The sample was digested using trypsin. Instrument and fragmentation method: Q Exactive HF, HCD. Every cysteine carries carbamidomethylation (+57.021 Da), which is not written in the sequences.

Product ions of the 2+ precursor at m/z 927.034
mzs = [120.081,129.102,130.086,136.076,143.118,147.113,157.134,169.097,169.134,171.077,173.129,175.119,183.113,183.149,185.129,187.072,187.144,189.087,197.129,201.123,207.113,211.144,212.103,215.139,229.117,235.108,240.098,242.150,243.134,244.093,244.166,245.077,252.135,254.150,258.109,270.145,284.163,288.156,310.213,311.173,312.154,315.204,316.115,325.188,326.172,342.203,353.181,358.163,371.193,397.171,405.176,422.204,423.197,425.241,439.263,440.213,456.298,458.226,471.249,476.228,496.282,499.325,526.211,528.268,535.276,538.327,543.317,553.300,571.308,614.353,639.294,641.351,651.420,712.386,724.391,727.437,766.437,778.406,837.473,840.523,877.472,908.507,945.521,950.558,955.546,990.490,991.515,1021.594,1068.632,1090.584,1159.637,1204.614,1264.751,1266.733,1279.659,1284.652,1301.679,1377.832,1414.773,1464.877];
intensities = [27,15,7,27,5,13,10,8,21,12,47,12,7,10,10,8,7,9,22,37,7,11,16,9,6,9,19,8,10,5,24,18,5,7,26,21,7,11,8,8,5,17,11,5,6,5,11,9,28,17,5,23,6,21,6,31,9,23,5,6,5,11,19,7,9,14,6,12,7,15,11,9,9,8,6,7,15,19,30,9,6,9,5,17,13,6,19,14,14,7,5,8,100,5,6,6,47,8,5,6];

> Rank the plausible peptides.
SISTSLPVLDLIDAIAPK - confident, 99%

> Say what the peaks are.
y12 (1264.751), a2 (173.129), b2 (201.123), b4-H2O (371.193), y2 (244.166), b5-H2O (458.226), int PVLD (425.241), b3-H2O (270.145), y3 (315.204), y6 (614.353), y1-H2O (129.102), int PVLDL (538.327), y10 (1068.632), y1 (147.113), y9 (955.546), y5 (499.325), b3 (288.156), y8 (840.523), int LPV (310.213), y13 (1377.832), b6-H2O (571.308), y1-NH3 (130.086), y7 (727.437), b2-H2O (183.113), y14 (1464.877), int LDL (342.203)